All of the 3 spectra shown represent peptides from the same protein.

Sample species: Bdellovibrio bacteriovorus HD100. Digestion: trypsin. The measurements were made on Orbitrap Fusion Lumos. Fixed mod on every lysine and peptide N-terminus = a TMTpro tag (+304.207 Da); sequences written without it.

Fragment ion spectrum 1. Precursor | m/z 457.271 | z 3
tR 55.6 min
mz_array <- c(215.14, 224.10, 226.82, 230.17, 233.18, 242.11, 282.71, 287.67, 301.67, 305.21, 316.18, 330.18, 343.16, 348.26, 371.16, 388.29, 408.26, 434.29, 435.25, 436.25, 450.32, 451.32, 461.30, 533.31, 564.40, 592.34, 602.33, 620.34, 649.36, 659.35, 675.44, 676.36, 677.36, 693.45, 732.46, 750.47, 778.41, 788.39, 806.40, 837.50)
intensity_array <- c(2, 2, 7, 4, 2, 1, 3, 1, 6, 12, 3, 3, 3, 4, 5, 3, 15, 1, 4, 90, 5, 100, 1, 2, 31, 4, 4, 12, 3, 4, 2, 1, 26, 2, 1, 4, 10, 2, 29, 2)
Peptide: MPSGELK (confidence 99%)
Assignments:
mz,ion
451.32,y1
436.25,b1
564.40,y2
806.40,b5
677.36,b4
408.26,a1
620.34,b3
305.21,cleaved tag
778.41,a5
371.16,int. PSGE
659.35,b4-H2O
592.34,a3
750.47,y4
602.33,b3-H2O
649.36,a4
282.71,y2²⁺
837.50,y5
224.10,int. PSG-H2O
693.45,y3
788.39,b5-H2O
533.31,b2
675.44,y3-H2O
242.11,int. PSG
434.29,y1-NH3
732.46,y4-H2O

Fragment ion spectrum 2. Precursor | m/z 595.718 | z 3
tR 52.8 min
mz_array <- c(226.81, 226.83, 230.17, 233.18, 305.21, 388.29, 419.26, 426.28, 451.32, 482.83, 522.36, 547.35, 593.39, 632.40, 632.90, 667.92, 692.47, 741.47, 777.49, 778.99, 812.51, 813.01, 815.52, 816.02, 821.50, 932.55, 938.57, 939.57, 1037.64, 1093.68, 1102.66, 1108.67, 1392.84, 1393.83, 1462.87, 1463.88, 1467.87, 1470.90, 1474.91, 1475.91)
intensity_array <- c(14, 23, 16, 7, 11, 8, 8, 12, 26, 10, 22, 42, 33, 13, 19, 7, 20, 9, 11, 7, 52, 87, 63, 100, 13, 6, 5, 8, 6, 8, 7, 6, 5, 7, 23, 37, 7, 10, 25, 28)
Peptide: NKLEVAAK (confidence 99%)
Assignments:
mz,ion
547.35,b4²⁺
593.39,y3
451.32,y1
522.36,y2
692.47,y4
632.90,b6²⁺ 13C
632.40,b6²⁺
821.50,y5
426.28,b2²⁺
305.21,cleaved tag
482.83,b3²⁺
419.26,b1
1093.68,b4
667.92,b7²⁺

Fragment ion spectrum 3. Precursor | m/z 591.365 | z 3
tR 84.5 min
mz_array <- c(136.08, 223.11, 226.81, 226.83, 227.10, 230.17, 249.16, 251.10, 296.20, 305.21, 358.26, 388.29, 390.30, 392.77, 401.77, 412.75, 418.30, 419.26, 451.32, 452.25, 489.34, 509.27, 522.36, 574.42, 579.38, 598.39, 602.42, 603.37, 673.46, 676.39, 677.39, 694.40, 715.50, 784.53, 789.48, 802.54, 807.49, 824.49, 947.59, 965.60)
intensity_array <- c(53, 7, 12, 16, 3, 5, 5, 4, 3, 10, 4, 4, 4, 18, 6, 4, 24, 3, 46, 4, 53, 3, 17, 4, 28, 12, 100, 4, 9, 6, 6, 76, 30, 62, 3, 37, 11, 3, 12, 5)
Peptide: IALISYIDGAK (confidence 99%)
Assignments:
mz,ion
602.42,b3
694.40,y4
784.53,b5-H2O
136.08,Imm-Y
489.34,b2
451.32,y1
802.54,b5
715.50,b4
579.38,y3
418.30,b1
522.36,y2
947.59,b6-H2O
807.49,y5
305.21,cleaved tag
223.11,int. SY-CO
676.39,y4-H2O
965.60,b6
574.42,a3
251.10,int. SY
390.30,a1
789.48,y5-H2O

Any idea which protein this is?
Large ribosomal subunit protein uL2 (rplB, Q6MJ17).

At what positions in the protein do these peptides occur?
NKLEVAAK (70-77), IALISYIDGAK (91-101), MPSGELK (176-182).

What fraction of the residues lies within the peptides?
Of the 272 residues in the protein, the peptides cover 26, or 10%.